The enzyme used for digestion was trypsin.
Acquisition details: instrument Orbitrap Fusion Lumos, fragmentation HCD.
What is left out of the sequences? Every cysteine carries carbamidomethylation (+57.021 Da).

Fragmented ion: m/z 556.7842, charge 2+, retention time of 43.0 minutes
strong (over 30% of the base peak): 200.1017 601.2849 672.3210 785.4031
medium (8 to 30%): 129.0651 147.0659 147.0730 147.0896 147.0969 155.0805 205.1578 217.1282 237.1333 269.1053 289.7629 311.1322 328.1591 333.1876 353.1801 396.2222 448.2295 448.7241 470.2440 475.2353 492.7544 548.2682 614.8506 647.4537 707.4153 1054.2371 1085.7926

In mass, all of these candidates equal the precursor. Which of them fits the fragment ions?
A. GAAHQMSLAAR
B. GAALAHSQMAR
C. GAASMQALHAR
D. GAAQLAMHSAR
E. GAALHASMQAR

D, peptide GAAQLAMHSAR.

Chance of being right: 0.99
Peak identities: b2 (129.0651); b3 (200.1017); MH internal (269.1053); b4-NH3 (311.1322); b4 (328.1591); y3 (333.1876); y8-H2O²⁺ (448.2295); y8-NH3²⁺ (448.7241); y4 (470.2440); y9²⁺ (492.7544); p-NH3²⁺ (548.2682); y5 (601.2849); y6 (672.3210); y7 (785.4031)